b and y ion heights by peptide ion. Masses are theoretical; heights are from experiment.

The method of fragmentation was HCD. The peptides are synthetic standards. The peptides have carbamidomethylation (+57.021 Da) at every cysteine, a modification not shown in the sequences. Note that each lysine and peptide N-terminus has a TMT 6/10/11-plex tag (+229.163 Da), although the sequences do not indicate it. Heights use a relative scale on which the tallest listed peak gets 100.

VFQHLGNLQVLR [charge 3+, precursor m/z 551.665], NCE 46
mass=175.119;height=45[y1] mass=288.203;height=10[y2] mass=329.239;height=96[b1] mass=371.216;height=18[b4 2+] mass=387.271;height=8[y3] mass=427.758;height=4[b5 2+]
mass=456.269;height=4[b6 2+] mass=476.307;height=96[b2] mass=513.290;height=8[b7 2+] mass=515.330;height=8[y4] mass=604.366;height=100[b3] mass=628.414;height=6[y5]
mass=741.424;height=6[b4] mass=742.457;height=6[y6] mass=799.478;height=33[y7] mass=912.562;height=12[y8]

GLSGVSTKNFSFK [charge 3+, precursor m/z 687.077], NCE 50
mass=287.192;height=100[b1] mass=376.276;height=59[y1] mass=400.276;height=42[b2] mass=487.308;height=44[b3] mass=523.344;height=25[y2] mass=544.329;height=76[b4]
mass=594.871;height=3[b8 2+] mass=610.376;height=25[y3] mass=643.398;height=38[b5] mass=730.430;height=26[b6] mass=757.445;height=9[y4] mass=758.450;height=4[y9 2+]
mass=830.477;height=5[y11 2+] mass=831.477;height=8[b7] mass=871.488;height=8[y5]

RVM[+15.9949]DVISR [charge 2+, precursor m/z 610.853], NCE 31
mass=175.119;height=33[y1] mass=262.151;height=3[y2] mass=374.205;height=3[b4 2+] mass=375.235;height=3[y3] mass=386.271;height=12[b1] mass=423.739;height=2[b5 2+]
mass=474.303;height=100[y4] mass=480.281;height=4[b6 2+] mass=589.330;height=7[y5] mass=747.402;height=56[b4] mass=835.434;height=6[y7] mass=959.555;height=3[b6]
mass=1046.587;height=11[b7]

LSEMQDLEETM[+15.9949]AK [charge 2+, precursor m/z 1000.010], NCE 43
mass=343.254;height=83[b1] mass=376.276;height=65[y1] mass=430.286;height=56[b2] mass=447.313;height=46[y2] mass=559.329;height=100[b3] mass=690.369;height=34[b4]
mass=818.428;height=18[b5] mass=933.455;height=87[b6] mass=1046.539;height=14[b7] mass=1175.582;height=16[b8] mass=1304.624;height=5[b9]

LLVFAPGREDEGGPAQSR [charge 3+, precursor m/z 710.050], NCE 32
mass=175.119;height=23[y1] mass=262.151;height=8[y2] mass=279.653;height=2[y5 2+] mass=343.254;height=45[b1] mass=390.210;height=3[y3] mass=456.338;height=34[b2]
mass=461.247;height=2[y4] mass=542.347;height=17[b8 2+] mass=555.407;height=40[b3] mass=558.299;height=9[y5] mass=601.281;height=2[y11 2+] mass=606.869;height=7[b9 2+]
mass=615.321;height=6[y6] mass=664.382;height=100[b10 2+] mass=672.342;height=45[y7] mass=678.319;height=18[y13 2+] mass=702.475;height=36[b4] mass=713.837;height=14[y14 2+]
mass=728.904;height=35[b11 2+] mass=757.414;height=7[b12 2+] mass=773.512;height=53[b5] mass=785.925;height=40[b13 2+] mass=787.371;height=38[y15 2+] mass=801.385;height=63[y8]
mass=834.451;height=4[b14 2+] mass=836.906;height=41[y16 2+] mass=869.970;height=25[b15 2+] mass=893.448;height=63[y17 2+] mass=916.412;height=12[y9] mass=927.586;height=2[b7]
mass=933.999;height=22[b16 2+] mass=977.515;height=15[b17 2+] mass=1045.454;height=13[y10]

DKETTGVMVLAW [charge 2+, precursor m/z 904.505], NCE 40
mass=205.097;height=10[y1] mass=276.134;height=6[y2] mass=345.197;height=5[b1] mass=545.811;height=62[b6 2+] mass=595.345;height=100[b7 2+] mass=660.865;height=92[b8 2+]
mass=710.400;height=25[b9 2+] mass=766.942;height=3[b10 2+] mass=831.498;height=2[b3] mass=932.545;height=2[b4] mass=1033.593;height=2[b5] mass=1090.615;height=7[b6]
mass=1189.683;height=9[b7] mass=1320.723;height=7[b8] mass=1419.792;height=2[b9]

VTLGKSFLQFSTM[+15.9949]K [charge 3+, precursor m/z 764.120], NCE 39
mass=312.683;height=2[y3 2+] mass=329.239;height=67[b1] mass=376.276;height=48[y1] mass=430.286;height=32[b2] mass=479.328;height=17[b5 2+] mass=522.845;height=34[b6 2+]
mass=543.370;height=19[b3] mass=596.379;height=80[b7 2+] mass=600.392;height=9[b4] mass=624.359;height=6[y3] mass=652.921;height=66[b8 2+] mass=711.391;height=11[y4]
mass=716.950;height=100[b9 2+] mass=790.484;height=38[b10 2+] mass=834.000;height=20[b11 2+] mass=858.459;height=7[y5] mass=874.495;height=2[y11 2+] mass=884.524;height=8[b12 2+]
mass=957.650;height=4[b5] mass=958.042;height=3[b13 2+] mass=981.560;height=7[y13 2+] mass=986.518;height=4[y6] mass=1191.750;height=2[b7] mass=1304.834;height=3[b8]
mass=1432.893;height=2[b9]

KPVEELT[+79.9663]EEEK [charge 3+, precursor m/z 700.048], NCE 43
mass=294.218;height=25[b1 2+] mass=342.744;height=12[b2 2+] mass=376.276;height=100[y1] mass=392.278;height=24[b3 2+] mass=456.800;height=63[b4 2+] mass=505.318;height=36[y2]
mass=521.321;height=60[b5 2+] mass=577.863;height=10[b6 2+] mass=587.428;height=58[b1] mass=634.361;height=27[y3] mass=763.404;height=17[y4] mass=783.549;height=6[b3]
mass=912.592;height=9[b4] mass=1041.635;height=10[b5]

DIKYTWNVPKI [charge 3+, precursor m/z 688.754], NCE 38
mass=132.102;height=2[y1] mass=245.184;height=2[y2 2+] mass=293.710;height=4[y3 2+] mass=345.197;height=16[b1] mass=408.273;height=9[b3 2+] mass=458.281;height=8[b2]
mass=489.360;height=8[y2] mass=489.805;height=12[b4 2+] mass=540.329;height=27[b5 2+] mass=586.413;height=100[y3] mass=633.368;height=18[b6 2+] mass=685.481;height=12[y4]
mass=690.390;height=86[b7 2+] mass=739.924;height=24[b8 2+] mass=788.450;height=1[b9 2+] mass=799.524;height=9[y5] mass=803.990;height=2[y9 2+] mass=815.539;height=2[b3]
mass=860.532;height=6[y10 2+] mass=978.602;height=2[b4] mass=985.603;height=5[y6] mass=1079.650;height=3[b5] mass=1086.651;height=2[y7] mass=1249.714;height=3[y8]
mass=1379.772;height=7[b7] mass=1478.841;height=4[b8]

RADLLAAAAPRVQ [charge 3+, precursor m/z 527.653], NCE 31
mass=147.076;height=4[y1] mass=250.153;height=4[y4 2+] mass=285.672;height=2[y5 2+] mass=286.671;height=100[b3 2+] mass=343.213;height=17[b4 2+] mass=399.755;height=35[b5 2+]
mass=435.274;height=42[b6 2+] mass=470.793;height=40[b7 2+] mass=499.299;height=33[y4] mass=506.311;height=33[b8 2+] mass=541.830;height=27[b9 2+] mass=570.336;height=19[y5]
mass=572.335;height=2[b3] mass=641.373;height=27[y6] mass=685.419;height=4[b4] mass=712.410;height=29[y7] mass=783.447;height=23[y8] mass=798.503;height=6[b5]
mass=869.541;height=4[b6] mass=896.531;height=4[y9] mass=1009.615;height=17[y10] mass=1011.615;height=2[b8]

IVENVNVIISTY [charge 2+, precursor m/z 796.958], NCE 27
mass=182.081;height=7[y1] mass=283.129;height=17[y2] mass=370.161;height=10[y3] mass=442.323;height=3[b2] mass=483.245;height=6[y4] mass=571.365;height=4[b3]
mass=596.329;height=3[y5] mass=685.408;height=13[b4] mass=784.477;height=23[b5] mass=898.520;height=64[b6] mass=997.588;height=100[b7] mass=1110.672;height=73[b8]
mass=1223.756;height=39[b9] mass=1310.788;height=7[b10]

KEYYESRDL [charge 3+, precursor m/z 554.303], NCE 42
mass=132.102;height=25[y1] mass=202.119;height=11[y3 2+] mass=247.129;height=17[y2] mass=294.218;height=31[b1 2+] mass=358.739;height=91[b2 2+] mass=403.230;height=7[y3]
mass=440.271;height=87[b3 2+] mass=490.262;height=82[y4] mass=521.802;height=55[b4 2+] mass=586.324;height=100[b5 2+] mass=587.428;height=7[b1] mass=619.305;height=18[y5]
mass=629.840;height=33[b6 2+] mass=782.368;height=22[y6] mass=945.431;height=21[y7] mass=1074.474;height=20[y8]

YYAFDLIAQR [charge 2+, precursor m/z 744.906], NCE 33
mass=175.119;height=46[y1] mass=303.178;height=4[y2] mass=374.215;height=11[y3] mass=393.234;height=45[b1] mass=487.299;height=8[y4] mass=556.297;height=23[b2]
mass=600.383;height=100[y5] mass=627.334;height=23[b3] mass=715.410;height=8[y6] mass=774.402;height=11[b4] mass=862.478;height=12[y7] mass=889.429;height=90[b5]
mass=933.515;height=21[y8] mass=1002.513;height=39[b6] mass=1096.579;height=30[y9] mass=1115.597;height=18[b7] mass=1186.635;height=10[b8] mass=1314.693;height=8[b9]